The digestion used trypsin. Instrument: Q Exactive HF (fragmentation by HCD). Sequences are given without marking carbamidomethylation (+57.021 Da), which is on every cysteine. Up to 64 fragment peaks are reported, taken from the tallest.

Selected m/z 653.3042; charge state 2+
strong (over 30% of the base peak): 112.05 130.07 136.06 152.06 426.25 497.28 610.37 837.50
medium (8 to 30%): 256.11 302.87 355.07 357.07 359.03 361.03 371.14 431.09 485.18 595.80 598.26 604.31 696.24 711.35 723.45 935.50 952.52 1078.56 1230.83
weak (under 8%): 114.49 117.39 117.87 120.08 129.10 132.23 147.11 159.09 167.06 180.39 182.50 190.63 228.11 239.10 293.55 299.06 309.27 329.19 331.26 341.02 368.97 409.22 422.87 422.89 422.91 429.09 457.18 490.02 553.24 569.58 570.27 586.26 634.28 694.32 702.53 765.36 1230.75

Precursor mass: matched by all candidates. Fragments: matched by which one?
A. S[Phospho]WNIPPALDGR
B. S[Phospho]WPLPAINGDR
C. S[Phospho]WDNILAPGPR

C
Looking at matched b and y ions, we get 1 for A, 1 for B and 8 for C.

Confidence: 99%
Assignments:
Imm-W	159.09
b2-H3PO4	256.11
y3	329.19
b3-H3PO4	371.14
y4-NH3	409.22
y4	426.25
b4-H3PO4	485.18
y5	497.28
b5-H3PO4	598.26
prec-H3PO4++	604.31
y6	610.37
b5	696.24
b6-H3PO4	711.35
y7	723.45
y8	837.50
y9-NH3	935.50
y9	952.52